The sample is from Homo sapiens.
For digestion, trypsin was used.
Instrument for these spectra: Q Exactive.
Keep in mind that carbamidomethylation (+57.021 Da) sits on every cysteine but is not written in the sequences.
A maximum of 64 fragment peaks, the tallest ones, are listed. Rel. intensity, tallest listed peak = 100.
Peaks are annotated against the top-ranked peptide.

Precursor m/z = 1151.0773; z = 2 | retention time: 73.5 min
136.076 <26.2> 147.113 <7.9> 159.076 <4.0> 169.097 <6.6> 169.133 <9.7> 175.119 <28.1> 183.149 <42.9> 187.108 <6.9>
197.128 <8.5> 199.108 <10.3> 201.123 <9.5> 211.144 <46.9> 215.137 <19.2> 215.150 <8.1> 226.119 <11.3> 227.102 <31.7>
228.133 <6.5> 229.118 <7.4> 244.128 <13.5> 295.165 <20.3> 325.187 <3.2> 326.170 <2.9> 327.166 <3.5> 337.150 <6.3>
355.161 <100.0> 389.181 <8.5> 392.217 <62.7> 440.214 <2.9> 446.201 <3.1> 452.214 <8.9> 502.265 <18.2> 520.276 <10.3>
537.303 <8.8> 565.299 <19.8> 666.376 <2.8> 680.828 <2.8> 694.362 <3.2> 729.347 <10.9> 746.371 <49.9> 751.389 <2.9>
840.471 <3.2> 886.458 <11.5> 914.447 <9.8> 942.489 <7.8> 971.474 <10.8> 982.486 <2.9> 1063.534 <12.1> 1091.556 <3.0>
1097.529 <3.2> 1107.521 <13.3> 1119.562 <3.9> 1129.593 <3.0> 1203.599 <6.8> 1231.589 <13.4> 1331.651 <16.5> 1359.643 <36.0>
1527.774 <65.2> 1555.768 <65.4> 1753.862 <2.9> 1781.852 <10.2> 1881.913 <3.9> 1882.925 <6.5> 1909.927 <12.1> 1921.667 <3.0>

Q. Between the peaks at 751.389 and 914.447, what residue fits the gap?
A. The separation is 163.058, consistent with tyrosine (Y) at residue mass 163.063.

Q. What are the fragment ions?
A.
136.076: immonium Y
295.165: y2
325.187: int(QPV)
326.170: int(VPE)
337.150: int(PEQ-18)
355.161: int(PEQ)
389.181: int(PYQ)
392.217: y3
446.201: int(GPYQ)
452.214: int(PEQP)
502.265: y4-18
520.276: y4
565.299: int(PEQPL)
666.376: a6
694.362: b6
729.347: y6-17
746.371: y6
751.389: b7
886.458: a8
914.447: b8
942.489: y8
971.474: b9
1203.599: a11
1231.589: b11
1331.651: a12
1359.643: b12
1527.774: a14
1555.768: b14
1753.862: a16
1781.852: b16
1909.927: b17

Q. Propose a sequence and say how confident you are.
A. IGRFGYGYGPYQPVPEQPLY (prob. 0.99)

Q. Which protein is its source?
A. Statherin (STATH, P02808), residues 30 to 49.

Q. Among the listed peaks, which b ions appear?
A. b6, b7, b8, b9, b11, b12, b14, b16 and b17.

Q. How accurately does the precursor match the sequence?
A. Calculation gives m/z 1151.0706, hence an error of +5.8 ppm.

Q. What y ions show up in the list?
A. y2, y3, y4, y6 and y8.